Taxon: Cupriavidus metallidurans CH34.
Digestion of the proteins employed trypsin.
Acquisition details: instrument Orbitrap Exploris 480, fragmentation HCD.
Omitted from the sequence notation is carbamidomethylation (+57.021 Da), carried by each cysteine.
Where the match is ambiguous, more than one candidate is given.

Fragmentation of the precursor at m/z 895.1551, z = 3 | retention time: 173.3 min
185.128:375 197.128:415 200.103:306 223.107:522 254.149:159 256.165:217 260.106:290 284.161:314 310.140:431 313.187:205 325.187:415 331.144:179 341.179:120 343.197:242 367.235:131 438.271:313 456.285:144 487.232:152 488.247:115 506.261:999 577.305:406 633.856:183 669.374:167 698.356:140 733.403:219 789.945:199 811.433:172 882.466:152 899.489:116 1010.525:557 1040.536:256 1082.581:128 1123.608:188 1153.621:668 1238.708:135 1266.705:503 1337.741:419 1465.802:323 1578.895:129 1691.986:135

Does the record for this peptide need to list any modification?
No.

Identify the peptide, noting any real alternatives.
ALASIPSRDELIAQLLGVMQAPVSGF
P(correct): 0.99

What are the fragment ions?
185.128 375 b2
197.128 415 int(PV)
200.103 306 int(AQ)
223.107 522 y2
254.149 159 unknown
256.165 217 b3
260.106 290 int(MQ)
284.161 314 int(PVS)
310.140 431 y3
313.187 205 int(IAQ)
325.187 415 b4-H2O
331.144 179 int(MQA)
341.179 120 int(PVSG)
343.197 242 b4
367.235 131 unknown
438.271 313 b5-H2O
456.285 144 b5
487.232 152 unknown
488.247 115 y5-H2O
506.261 999 y5
577.305 406 unknown
633.856 183 b12(2+)
669.374 167 b13(2+)
698.356 140 unknown
733.403 219 b14(2+)
789.945 199 b15(2+)
811.433 172 unknown
882.466 152 unknown
899.489 116 unknown
1010.525 557 unknown
1040.536 256 b10
1082.581 128 unknown
1123.608 188 unknown
1153.621 668 b11
1238.708 135 a12
1266.705 503 b12
1337.741 419 b13
1465.802 323 b14
1578.895 129 b15
1691.986 135 unknown

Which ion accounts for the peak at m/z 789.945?
At m/z 789.945: b15(2+), corresponding to the first 15 residues (ALASIPSRDELIAQL), charge 2+.

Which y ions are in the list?
y2, y3 and y5.

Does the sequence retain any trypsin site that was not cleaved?
1, after R8.